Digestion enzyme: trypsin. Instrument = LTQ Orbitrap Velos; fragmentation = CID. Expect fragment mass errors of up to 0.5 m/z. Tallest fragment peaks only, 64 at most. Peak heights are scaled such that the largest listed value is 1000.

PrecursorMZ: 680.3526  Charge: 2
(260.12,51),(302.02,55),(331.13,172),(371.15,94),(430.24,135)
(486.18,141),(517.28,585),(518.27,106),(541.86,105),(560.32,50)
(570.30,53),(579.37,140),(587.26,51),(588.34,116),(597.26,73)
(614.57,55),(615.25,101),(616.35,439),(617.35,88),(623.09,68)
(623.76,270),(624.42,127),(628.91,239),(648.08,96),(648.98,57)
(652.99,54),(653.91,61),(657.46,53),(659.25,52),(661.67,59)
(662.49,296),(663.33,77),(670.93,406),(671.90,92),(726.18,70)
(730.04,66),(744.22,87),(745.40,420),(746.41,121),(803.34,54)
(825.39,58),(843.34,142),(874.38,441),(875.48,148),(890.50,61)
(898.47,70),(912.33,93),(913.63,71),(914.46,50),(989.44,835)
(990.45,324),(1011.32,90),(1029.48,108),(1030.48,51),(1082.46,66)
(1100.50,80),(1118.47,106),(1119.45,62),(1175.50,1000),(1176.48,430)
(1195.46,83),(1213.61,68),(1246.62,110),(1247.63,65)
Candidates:
#1 LAGEDEEVSVAIK - firm
Mods: none
Calculated monoisotopic mass: 1358.6929 Da
Intensity explained: 79%
Bond coverage: 12 of 12
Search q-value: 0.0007
Observed mass: 1358.691 Da
Residues the ladder does not order: none
What each peak is: {"1175.50": "y11", "989.44": "y9", "517.28": "y5", "874.38": "y8", "616.35": "y6", "1176.48": "y11 M+1", "745.40": "y7", "670.93": "precursor-H2O(2+)", "990.45": "y9 M+1", "623.76": "y12(2+)", "331.13": "y3", "875.48": "y8 M+1", "843.34": "b8", "486.18": "b5", "579.37": "y11-H2O(2+)", "430.24": "y4", "746.41": "y7 M+1", "588.34": "y11(2+)", "1246.62": "y12", "1029.48": "b10", "1118.47": "y10", "518.27": "y5 M+1", "615.25": "b6", "371.15": "b4", "912.33": "b9-H2O", "1011.32": "b10-H2O", "617.35": "y6 M+1", "744.22": "b7", "1195.46": "b12-H2O", "597.26": "b6-H2O", "726.18": "b7-H2O", "1213.61": "b12", "1082.46": "b11-H2O", "1247.63": "y12 M+1", "1119.45": "y10 M+1", "825.39": "b8-H2O", "260.12": "y2", "1030.48": "b10 M+1", "587.26": "a6"}